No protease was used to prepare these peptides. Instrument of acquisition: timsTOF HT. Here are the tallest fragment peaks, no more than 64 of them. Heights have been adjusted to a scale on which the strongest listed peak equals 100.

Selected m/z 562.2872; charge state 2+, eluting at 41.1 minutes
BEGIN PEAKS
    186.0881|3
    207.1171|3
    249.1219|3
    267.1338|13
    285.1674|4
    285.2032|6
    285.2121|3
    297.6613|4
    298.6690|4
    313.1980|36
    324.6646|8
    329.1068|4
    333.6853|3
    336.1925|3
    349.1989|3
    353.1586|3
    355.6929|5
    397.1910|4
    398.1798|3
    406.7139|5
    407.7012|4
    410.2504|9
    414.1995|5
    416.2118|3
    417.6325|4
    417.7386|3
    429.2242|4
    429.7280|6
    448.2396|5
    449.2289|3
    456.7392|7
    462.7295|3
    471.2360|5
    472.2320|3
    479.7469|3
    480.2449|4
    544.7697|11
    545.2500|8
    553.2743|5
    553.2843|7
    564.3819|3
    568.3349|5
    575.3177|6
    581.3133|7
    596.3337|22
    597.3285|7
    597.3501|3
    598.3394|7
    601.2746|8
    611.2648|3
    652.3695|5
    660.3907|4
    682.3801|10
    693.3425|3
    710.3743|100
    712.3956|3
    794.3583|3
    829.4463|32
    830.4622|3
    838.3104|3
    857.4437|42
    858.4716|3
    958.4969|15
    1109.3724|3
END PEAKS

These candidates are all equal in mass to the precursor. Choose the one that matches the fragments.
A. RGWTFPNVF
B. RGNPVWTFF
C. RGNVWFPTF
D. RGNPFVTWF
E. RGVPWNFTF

Choose E, RGVPWNFTF. The b and y ions that match come to 3 for A, 5 for B, 5 for C, 2 for D and 12 for E.

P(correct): 99%
Fragment ions: 249.1219 y2-H2O; 267.1338 y2; 285.2032 a3; 298.6690 b5 2+; 313.1980 b3; 355.6929 b6 2+; 398.1798 internal PWN; 410.2504 b4; 414.1995 y3; 429.2242 b7 2+; 471.2360 b8-NH3 2+; 479.7469 b8 2+; 545.2500 internal PWNF; 553.2843 p-H2O 2+; 568.3349 a5; 596.3337 b5; 682.3801 a6; 693.3425 b6-NH3; 710.3743 b6; 794.3583 y6-NH3; 829.4463 a7; 857.4437 b7; 958.4969 b8